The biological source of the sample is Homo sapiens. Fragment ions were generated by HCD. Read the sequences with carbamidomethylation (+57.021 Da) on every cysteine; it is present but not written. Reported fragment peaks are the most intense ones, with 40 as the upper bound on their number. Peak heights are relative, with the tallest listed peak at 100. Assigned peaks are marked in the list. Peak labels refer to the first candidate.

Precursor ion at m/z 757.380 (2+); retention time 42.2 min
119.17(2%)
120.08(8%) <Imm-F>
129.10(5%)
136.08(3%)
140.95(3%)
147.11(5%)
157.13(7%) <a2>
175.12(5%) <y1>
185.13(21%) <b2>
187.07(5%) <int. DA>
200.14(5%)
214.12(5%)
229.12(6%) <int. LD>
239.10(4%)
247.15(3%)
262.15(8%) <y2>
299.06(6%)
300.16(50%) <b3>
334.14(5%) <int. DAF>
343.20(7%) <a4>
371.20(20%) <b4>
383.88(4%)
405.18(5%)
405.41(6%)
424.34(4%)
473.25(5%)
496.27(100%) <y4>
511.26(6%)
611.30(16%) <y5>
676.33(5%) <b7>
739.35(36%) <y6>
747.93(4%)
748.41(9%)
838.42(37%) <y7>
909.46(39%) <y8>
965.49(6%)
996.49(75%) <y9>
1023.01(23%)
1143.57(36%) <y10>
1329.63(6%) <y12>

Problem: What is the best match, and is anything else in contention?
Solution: {"ALDAFSAVQDPHSR": "almost certain, 99%"}

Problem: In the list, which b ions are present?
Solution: b2, b3, b4 and b7.

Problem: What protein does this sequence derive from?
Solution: Neutrophil cytosol factor 2 (NCF2, P19878), residues 25 to 38.

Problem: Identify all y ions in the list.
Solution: y1, y2, y4, y5, y6, y7, y8, y9, y10 and y12.